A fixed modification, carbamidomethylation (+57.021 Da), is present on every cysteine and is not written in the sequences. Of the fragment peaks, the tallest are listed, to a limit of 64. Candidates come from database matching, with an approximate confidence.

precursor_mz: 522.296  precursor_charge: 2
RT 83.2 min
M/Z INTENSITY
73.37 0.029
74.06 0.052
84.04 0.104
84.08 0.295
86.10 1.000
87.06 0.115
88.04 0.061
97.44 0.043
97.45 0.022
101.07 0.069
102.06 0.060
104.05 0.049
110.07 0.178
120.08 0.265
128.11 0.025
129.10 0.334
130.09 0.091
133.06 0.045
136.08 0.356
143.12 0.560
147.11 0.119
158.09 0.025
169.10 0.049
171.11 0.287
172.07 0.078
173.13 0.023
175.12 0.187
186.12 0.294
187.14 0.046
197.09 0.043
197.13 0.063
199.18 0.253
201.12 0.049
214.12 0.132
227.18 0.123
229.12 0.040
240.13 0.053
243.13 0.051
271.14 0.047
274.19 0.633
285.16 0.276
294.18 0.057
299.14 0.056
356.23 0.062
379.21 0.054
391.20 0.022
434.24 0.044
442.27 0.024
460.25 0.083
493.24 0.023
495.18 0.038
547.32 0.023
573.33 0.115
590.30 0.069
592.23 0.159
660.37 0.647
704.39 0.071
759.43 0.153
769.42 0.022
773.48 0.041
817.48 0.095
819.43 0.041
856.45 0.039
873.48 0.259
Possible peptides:
1) AVNVSLADVR [99%]
Modified residues: none; Formula: C44H78N14O15; Explained intensity: 56%; Cleavages seen: 7 of 9; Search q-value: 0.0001; Protein: Pleckstrin homology domain containing, family A member 5 (Plekha5, E9Q6H8); Residues: 385-394; Protein's organism: Mus musculus; Neutral mass: 1042.577 Da; Order taken from the database: A1-V2, A7-D8
Peak labels:
86.10  immonium L/I
87.06  immonium N
88.04  immonium D
143.12  a2
158.09  y1-NH3
171.11  b2
173.13  internal SL-CO
175.12  y1
186.12  internal VN-CO
201.12  internal SL
214.12  internal VN
274.19  y2
285.16  b3
460.25  y4
573.33  y5
660.37  y6
759.43  y7
856.45  y8-NH3
873.48  y8

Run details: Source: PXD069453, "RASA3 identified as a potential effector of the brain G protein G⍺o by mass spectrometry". Sampled organism(s): Mus musculus. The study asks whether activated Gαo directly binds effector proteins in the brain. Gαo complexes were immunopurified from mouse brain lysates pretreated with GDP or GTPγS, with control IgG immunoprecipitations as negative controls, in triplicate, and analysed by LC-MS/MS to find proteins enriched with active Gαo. Recorded for this sample: material: whole brain lysate immunoprecipitate; treatment: anti-Gαo IP, GTPγS; dose: 100 µM nucleotide; extract: gel plug in-gel tryptic digest. Proteolytic enzyme: trypsin. These are HCD spectra acquired on Q Exactive Plus.